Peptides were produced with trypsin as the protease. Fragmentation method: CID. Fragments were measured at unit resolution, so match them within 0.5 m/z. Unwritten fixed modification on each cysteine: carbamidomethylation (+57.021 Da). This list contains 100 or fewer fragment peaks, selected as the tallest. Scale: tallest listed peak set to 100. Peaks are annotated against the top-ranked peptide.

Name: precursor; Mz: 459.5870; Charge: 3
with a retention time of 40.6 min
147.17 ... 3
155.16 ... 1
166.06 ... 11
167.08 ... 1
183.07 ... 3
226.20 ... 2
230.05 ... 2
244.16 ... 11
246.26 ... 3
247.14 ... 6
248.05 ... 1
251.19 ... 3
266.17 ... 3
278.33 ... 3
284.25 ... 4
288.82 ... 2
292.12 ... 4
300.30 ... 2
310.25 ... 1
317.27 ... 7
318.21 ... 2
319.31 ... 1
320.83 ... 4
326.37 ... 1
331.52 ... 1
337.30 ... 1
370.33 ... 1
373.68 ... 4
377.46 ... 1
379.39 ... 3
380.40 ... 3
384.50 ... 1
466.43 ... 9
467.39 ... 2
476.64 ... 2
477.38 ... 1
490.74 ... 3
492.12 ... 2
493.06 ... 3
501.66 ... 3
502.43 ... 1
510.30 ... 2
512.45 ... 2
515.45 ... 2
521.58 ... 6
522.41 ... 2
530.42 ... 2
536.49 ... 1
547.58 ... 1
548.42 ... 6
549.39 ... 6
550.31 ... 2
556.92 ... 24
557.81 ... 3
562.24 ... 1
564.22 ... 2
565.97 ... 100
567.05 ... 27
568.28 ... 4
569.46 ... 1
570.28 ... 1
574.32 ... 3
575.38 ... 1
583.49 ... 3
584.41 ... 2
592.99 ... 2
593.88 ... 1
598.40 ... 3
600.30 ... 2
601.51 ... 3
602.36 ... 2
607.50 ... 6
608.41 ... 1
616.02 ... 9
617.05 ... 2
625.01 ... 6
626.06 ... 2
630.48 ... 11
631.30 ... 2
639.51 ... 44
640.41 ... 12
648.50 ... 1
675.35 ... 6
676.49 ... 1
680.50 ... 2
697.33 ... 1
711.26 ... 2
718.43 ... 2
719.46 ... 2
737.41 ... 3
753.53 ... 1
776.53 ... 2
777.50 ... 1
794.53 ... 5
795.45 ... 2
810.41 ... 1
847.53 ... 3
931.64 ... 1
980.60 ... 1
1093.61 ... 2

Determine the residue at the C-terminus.
K = lysine.

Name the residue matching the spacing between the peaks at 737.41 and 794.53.
Gap 57.12: glycine (G), residue mass 57.02.

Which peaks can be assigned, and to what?
y11(2+) = 565.97, y12(2+) = 639.51, y11-18(2+) = 556.92, y12-18(2+) = 630.48, b12(2+) = 616.02, y9(2+) = 466.43, y5-18 = 549.39, b2 = 247.14, y8 = 794.53, y2 = 284.25, b6(2+) = 320.83, b10(2+) = 490.74, y7 = 737.41, y2-18 = 266.17, y1 = 147.17, y8 iso1 = 795.45, y10(2+) = 530.42, b11 = 1093.61, y5-18 iso1 = 550.31

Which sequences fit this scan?
VM(ox)AQHGGLGIIHK [99%]

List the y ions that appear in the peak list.
y1, y2, y7, y8, y9, y10, y11 and y12.

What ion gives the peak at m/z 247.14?
m/z 247.14: b2, the first 2 residues (VM), charge 1+.

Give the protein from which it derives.
Inosine-5'-monophosphate dehydrogenase (guaB, A0A162G7N5, Bdellovibrio bacteriovorus), residues 60 to 72.

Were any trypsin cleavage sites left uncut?
No missed sites.